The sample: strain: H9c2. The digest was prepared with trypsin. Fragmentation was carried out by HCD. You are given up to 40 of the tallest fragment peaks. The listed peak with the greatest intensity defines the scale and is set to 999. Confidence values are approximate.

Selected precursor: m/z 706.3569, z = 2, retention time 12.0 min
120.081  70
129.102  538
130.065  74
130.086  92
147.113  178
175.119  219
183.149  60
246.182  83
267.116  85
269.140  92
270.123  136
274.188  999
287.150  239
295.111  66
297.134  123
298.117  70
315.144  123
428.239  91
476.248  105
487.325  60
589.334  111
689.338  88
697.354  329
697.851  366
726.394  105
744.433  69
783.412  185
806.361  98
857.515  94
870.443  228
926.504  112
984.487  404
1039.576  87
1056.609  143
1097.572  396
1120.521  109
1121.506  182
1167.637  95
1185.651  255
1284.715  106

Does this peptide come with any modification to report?
No, there is none to report.

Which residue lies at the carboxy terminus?
R (arginine).

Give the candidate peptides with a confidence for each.
QWLNSGHISDVR
Estimated confidence: 0.99

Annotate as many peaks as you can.
175.12 -> y1, 274.19 -> y2, 476.25 -> y4, 589.33 -> y5, 726.39 -> y6, 783.41 -> y7, 870.44 -> y8, 984.49 -> y9, 1097.57 -> y10, 315.14 -> b2, 297.13 -> b2-H2O, 298.12 -> b2-NH3, 806.36 -> b7-NH3, 1120.52 -> b10-H2O, 1121.51 -> b10-NH3, 287.15 -> a2, 697.35 -> precursor-H2O++, 697.85 -> precursor-NH3++
Likely also present: KVEAQLQELQVK, 2+, precursor 706.91. Ions: 147.11 -> y1, 246.18 -> y2, 487.33 -> y4, 857.52 -> y7, 1039.58 -> b9, 1056.61 -> y9, 1167.64 -> b10, 1185.65 -> y10, 1284.72 -> y11